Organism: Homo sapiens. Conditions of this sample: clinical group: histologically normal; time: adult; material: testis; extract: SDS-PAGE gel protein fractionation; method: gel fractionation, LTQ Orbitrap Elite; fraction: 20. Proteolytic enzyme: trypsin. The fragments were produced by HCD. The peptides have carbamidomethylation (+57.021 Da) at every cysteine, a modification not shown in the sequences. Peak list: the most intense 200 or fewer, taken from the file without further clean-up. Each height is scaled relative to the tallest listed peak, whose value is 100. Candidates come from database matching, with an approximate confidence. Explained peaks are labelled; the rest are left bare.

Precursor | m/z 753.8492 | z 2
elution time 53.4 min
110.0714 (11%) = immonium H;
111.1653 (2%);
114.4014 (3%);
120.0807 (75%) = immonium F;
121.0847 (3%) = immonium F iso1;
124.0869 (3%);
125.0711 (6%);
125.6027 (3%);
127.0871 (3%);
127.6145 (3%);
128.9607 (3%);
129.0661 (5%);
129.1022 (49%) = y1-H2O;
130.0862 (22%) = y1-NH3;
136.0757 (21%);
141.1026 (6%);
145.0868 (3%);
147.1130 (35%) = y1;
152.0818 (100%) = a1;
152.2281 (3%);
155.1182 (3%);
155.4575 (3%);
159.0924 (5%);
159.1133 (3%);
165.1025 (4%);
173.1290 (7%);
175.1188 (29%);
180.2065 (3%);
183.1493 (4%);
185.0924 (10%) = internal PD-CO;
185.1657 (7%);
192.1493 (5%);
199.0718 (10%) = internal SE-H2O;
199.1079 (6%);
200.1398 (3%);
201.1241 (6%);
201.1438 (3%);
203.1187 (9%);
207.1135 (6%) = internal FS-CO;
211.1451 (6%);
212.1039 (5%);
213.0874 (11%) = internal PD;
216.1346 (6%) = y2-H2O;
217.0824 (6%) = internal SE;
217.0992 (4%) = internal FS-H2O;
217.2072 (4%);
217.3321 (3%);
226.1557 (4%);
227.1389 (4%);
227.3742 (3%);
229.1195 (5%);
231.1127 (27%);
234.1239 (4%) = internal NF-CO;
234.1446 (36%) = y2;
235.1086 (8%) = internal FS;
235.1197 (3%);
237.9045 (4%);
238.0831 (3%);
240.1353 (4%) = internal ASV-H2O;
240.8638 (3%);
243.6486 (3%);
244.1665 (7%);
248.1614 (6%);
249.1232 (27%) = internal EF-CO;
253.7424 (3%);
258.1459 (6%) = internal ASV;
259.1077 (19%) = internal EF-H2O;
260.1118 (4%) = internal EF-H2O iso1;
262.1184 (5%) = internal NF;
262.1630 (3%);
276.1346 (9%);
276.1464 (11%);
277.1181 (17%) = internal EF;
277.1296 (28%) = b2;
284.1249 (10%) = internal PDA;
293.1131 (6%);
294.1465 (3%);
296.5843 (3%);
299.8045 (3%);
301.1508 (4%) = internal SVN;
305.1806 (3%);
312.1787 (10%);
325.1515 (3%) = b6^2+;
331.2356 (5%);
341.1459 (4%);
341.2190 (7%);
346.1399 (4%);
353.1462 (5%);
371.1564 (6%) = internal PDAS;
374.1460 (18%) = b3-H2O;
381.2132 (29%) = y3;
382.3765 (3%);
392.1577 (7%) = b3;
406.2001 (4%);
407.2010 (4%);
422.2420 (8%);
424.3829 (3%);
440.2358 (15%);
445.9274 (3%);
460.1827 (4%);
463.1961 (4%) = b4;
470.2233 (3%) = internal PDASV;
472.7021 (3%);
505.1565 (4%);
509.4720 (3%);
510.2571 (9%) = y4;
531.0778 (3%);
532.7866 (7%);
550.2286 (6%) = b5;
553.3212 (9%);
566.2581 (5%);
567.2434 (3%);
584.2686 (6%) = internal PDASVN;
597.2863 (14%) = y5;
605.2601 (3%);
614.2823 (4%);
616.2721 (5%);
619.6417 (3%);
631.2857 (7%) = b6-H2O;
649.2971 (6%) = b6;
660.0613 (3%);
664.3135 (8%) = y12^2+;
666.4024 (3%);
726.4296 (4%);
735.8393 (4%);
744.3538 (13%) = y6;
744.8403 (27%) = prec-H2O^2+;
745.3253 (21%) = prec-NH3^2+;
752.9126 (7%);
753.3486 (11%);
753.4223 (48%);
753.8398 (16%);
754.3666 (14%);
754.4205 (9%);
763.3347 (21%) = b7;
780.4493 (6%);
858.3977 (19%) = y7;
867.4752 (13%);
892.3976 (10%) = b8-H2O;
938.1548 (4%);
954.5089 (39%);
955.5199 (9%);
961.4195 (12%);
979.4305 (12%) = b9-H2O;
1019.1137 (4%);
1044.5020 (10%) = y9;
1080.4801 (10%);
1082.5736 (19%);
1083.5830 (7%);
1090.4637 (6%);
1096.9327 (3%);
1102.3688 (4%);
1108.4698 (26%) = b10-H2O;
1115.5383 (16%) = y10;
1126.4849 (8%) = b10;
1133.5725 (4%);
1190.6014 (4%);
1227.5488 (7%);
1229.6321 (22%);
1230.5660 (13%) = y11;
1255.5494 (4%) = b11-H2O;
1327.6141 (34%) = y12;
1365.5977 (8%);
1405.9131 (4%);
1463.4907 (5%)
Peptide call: (ac)-HPDASVNFSEFSK
Estimated confidence: very strong
Modifications: acetylation on the N-terminus
Explained intensity: 54%
Cleavages seen: 12 of 12
Protein: High mobility group protein B1 (HMGB1, P09429)
Neutral mass: 1505.684 Da
Order not shown by the fragments: none